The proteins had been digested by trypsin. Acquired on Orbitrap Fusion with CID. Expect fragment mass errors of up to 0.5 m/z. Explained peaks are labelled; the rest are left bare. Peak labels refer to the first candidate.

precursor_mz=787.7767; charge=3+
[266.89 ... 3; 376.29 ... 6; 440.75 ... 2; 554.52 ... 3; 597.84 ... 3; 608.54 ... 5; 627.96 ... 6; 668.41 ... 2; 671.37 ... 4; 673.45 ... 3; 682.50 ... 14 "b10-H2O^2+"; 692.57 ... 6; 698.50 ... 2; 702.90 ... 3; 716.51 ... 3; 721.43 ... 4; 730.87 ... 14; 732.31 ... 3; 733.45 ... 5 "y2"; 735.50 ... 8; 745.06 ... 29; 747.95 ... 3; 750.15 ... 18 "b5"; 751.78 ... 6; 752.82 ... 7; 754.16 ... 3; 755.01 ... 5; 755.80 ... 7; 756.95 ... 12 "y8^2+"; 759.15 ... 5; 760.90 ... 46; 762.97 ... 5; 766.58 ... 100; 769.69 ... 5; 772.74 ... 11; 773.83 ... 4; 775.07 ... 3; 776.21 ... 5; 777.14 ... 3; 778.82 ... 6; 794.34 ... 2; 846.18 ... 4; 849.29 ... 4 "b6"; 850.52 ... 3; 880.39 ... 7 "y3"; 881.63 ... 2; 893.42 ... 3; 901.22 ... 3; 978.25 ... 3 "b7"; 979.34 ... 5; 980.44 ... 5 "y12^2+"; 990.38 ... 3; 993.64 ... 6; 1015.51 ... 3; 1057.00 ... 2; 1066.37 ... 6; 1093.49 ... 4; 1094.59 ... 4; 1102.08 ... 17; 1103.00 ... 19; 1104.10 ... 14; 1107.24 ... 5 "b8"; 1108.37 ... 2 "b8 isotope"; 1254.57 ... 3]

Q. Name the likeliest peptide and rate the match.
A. {"(+229.16)-TAC(+57.02)TSVEEFQVFK(+229.16)K(+229.16)": "firm"}

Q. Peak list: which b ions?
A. b5, b6, b7 and b8.

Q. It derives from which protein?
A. Transcription termination factor 4, mitochondrial (MTERF4, Q7Z6M4), residues 305 to 318.

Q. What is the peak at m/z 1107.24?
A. The signal at m/z 1107.24 is annotated b8: the first 8 residues (TACTSVEE), charge 1+.

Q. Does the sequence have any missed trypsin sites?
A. Count: 1. Location: after K13.